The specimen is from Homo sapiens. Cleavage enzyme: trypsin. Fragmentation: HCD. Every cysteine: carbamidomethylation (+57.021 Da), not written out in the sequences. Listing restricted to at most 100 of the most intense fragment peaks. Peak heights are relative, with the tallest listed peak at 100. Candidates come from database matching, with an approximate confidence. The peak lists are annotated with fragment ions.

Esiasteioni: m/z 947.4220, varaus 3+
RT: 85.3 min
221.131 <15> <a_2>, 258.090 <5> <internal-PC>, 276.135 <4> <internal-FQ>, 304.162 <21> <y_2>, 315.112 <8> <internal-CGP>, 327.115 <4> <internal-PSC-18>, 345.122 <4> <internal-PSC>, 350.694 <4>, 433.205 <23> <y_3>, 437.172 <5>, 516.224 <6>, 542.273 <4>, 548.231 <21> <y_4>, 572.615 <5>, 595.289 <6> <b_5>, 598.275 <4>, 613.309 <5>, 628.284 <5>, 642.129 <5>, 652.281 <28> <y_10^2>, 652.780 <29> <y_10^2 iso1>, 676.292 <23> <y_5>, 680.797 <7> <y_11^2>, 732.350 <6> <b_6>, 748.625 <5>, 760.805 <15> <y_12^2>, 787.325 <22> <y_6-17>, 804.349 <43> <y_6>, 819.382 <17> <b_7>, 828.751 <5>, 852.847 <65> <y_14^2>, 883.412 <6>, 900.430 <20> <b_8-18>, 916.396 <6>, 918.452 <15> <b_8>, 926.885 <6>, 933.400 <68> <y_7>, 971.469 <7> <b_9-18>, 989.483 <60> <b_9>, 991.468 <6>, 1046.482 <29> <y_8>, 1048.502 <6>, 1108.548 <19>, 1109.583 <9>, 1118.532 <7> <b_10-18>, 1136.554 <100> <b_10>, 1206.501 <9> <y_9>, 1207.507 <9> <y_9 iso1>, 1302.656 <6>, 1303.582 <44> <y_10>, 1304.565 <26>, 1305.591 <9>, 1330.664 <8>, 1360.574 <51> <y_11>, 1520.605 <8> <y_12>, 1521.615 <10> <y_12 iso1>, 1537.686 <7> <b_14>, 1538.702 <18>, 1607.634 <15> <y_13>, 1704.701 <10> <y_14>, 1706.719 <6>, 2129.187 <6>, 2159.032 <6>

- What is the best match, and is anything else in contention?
  TFQAFHSVAFPSCGPCLEQQDEER [near certain]

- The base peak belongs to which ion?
  For m/z 1136.554, the assignment is b_10: the first 10 residues (TFQAFHSVAF), charge 1+.